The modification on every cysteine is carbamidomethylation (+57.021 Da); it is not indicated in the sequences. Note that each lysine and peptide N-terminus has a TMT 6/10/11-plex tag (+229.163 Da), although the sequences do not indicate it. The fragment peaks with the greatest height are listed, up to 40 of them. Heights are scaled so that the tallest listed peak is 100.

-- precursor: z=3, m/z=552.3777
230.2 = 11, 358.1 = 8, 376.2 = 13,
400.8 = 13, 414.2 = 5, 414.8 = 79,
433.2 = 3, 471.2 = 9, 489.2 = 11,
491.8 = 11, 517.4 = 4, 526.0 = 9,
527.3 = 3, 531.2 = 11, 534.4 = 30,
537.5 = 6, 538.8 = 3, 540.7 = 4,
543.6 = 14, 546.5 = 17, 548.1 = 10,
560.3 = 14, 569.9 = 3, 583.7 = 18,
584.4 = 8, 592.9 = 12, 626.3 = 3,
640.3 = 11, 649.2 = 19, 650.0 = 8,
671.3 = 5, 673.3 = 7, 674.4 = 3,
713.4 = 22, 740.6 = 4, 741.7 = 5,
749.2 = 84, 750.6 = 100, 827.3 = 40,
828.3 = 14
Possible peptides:
1) QLKPGLAIK	0.99
Molecular formula: C69[13C]12H142N15[15N]3O17; Theoretical neutral mass: 1654.1114 Da; Precursor error: -0.1 ppm; Matched intensity: 33%; Cleavages seen: 7 of 8; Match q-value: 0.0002; From protein: Ankyrin-2 (Ank2, Q8C8R3); Location: 1660-1668; Residues the ladder does not order: P4-G5
Marked peaks:
mz,ion
827.3,y6
713.4,y5-NH3
649.2,y8^2
546.5,precursor-H2O^3
828.3,y6+i
560.3,y3
376.2,y1
592.9,y7^2
640.3,b8^2
489.2,y2
491.8,b5^2
471.2,b2
358.1,b1
673.3,y4
414.2,y6^2
674.4,y4+i

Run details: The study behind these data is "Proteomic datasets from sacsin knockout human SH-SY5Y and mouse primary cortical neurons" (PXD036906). Sample from Mus musculus. Cleavage enzyme: trypsin. Ions fragmented via CID. Fragment m/z values are accurate only to about 0.5.